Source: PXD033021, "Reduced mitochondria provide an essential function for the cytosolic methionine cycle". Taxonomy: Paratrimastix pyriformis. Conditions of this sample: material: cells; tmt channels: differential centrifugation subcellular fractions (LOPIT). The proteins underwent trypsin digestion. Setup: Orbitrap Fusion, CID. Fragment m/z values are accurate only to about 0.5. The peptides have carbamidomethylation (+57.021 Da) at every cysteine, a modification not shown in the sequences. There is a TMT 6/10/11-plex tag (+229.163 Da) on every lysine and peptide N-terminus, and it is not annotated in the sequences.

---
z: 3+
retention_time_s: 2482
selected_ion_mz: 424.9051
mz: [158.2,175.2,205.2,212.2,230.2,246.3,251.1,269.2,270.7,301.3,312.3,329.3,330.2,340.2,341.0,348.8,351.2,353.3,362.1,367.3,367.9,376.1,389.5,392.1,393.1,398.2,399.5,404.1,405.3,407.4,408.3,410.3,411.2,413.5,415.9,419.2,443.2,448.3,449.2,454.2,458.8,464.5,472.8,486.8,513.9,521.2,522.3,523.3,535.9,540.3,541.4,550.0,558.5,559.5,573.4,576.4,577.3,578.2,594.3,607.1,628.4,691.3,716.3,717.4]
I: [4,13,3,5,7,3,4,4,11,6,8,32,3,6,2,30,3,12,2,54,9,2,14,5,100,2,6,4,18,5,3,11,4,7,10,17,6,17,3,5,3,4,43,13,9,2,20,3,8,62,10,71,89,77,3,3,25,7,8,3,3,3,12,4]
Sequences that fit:
  AFERPNPGR: very strong
Modifications: only the fixed ones
Molecular formula: C53[13C]4H90N17[15N]O15
Share of listed intensity explained: 45%
Backbone bonds with an ion: 7 of 8
Organism: Paratrimastix pyriformis
Measured neutral mass: 1271.693 Da
Residues the ladder does not order: P7-G8
Fragment matches: {"y1+": 175.2, "y5++": 270.7, "b1+": 301.3, "y3+": 329.3, "y6++": 348.8, "b4++": 367.3, "b5++": 415.9, "precursor-H2O+++": 419.2, "y4+": 443.2, "b2+": 448.3, "b2+ isotope": 449.2, "b6++": 472.8, "y8++": 486.8, "y5+": 540.3, "y5+ isotope": 541.4, "b8++": 550.0, "b3+": 577.3, "b3+ isotope": 578.2}